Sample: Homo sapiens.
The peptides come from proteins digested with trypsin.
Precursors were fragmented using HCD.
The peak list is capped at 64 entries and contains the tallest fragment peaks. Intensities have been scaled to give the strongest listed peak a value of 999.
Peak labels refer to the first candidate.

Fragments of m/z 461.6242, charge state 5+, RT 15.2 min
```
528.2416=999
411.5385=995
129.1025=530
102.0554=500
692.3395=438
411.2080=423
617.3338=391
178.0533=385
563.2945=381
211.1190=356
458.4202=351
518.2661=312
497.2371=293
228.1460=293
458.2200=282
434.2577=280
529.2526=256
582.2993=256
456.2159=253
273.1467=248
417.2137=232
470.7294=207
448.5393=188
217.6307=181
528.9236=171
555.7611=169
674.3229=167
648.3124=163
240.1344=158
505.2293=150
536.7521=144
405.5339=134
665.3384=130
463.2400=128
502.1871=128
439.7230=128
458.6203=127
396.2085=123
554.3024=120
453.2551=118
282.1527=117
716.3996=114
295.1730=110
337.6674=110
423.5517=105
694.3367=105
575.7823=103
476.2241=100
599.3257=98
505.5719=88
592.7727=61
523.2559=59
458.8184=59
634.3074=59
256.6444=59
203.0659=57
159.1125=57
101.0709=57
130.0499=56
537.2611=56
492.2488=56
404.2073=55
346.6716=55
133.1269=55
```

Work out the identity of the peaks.
  434.2577 y3
  217.6307 y3^2
  563.2945 y4
  282.1527 y4^2
  692.3395 y5
  346.6716 y5^2
  396.2085 y6^2
  439.7230 y7^2
  497.2371 y8^2
  417.2137 y10^3
  228.1460 b2
  453.2551 b4
  582.2993 b5
  470.7294 b8^2
  528.2416 b9^2
  476.2241 b12^3
  505.2293 b13^3
  129.1025 y1-H2O
  273.1467 y4-H2O^2
  674.3229 y5-H2O
  337.6674 y5-H2O^2
  211.1190 b2-NH3
  404.2073 b7-H2O^2
  554.3024 a5
  458.2200 precursor-NH3^5
  203.0659 int. DS
  101.0709 imm(Q)
  102.0554 imm(E)
  458.4202 precursor-NH3^5 isotope
  458.6203 precursor-NH3^5 2nd isotope
  458.8184 precursor-NH3^5 3rd isotope

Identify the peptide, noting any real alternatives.
ARPQEKDDDQKDSVEEMRK (99%)

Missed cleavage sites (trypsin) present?
The chain stayed uncut after K6, K11 and R18, which makes 3.

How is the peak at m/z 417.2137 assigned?
The ion y10^3 gives the peak at m/z 417.2137; it corresponds to the last 10 residues (QKDSVEEMRK), charge 3+.